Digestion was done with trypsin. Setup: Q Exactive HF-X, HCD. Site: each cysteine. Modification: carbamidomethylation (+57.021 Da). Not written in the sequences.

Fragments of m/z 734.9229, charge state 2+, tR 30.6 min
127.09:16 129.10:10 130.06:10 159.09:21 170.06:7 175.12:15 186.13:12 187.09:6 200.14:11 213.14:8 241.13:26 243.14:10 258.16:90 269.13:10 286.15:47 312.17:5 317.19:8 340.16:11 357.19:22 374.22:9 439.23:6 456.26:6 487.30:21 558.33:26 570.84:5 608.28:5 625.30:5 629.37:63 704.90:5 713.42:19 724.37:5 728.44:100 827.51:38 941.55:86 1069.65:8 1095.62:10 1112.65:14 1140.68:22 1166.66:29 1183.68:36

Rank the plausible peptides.
1. WVAK(carb)NVVAAGLAAR (90%)

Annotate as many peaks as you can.
175.12 y(1)
317.19 y(3)
487.30 y(5)
558.33 y(6)
629.37 y(7)
728.44 y(8)
827.51 y(9)
941.55 y(10)
1112.65 y(11)
1183.68 y(12)
286.15 b(2)
357.19 b(3)
456.26 b(8) 2+
1095.62 y(11)-NH3
1166.66 y(12)-NH3
625.30 b(5)-NH3
724.37 b(6)-NH3
258.16 a(2)
243.14 int AK(carb)
159.09 imm W

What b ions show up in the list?
b2, b3 and b8.

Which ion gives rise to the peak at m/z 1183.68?
m/z 1183.68, ion y(12), the last 12 residues (AKNVVAAGLAAR), charge 1+.

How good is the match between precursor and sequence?
The calculated value is m/z 734.9228, and the resulting error is +0.1 ppm.